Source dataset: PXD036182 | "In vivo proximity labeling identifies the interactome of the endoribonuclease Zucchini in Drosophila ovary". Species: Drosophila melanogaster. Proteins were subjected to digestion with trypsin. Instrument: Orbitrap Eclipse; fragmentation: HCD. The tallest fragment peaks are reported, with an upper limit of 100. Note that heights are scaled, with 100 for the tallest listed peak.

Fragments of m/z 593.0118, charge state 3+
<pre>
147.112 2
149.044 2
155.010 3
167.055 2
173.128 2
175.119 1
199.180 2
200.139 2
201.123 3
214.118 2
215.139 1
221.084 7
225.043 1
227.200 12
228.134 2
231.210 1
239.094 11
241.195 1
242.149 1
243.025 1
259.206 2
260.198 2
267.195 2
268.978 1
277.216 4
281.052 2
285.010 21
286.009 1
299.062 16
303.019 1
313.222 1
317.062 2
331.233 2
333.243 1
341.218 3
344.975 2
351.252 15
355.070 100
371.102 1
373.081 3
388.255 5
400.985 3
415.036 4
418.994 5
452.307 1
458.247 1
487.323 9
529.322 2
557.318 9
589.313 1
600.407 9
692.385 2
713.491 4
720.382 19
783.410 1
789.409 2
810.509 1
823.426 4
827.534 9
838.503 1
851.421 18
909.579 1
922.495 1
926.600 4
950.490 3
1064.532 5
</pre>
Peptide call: [Carbamidomethyl]-RPFVYMVNLLVGALK
Conf.: more likely than not, 70%
Not ruled out: another sequence or form [less likely, 30%]
Measured neutral mass: 1776.014 Da
Labelled peaks:
| m/z | ion |
|---|---|
| 720.382 | b(5) |
| 851.421 | b(6) |
| 827.534 | y(8) |
| 487.323 | y(5) |
| 557.318 | b(4) |
| 600.407 | y(6) |
| 1064.532 | b(8) |
| 388.255 | y(4) |
| 926.600 | y(9) |
| 823.426 | a(6) |
| 713.491 | y(7) |
| 341.218 | NLL internal |
| 950.490 | b(7) |
| 260.198 | y(2) |
| 692.385 | a(5) |
| 529.322 | y(10)++ |
| 228.134 | VGA internal |
| 331.233 | y(3) |
| 147.112 | y(1) |
| 458.247 | b(3) |
| 810.509 | y(8)-NH3 |
| 313.222 | y(3)-H2O |
| 589.313 | b(9)++ |
| 922.495 | a(7) |
| 909.579 | y(9)-NH3 |
| 242.149 | GAL internal |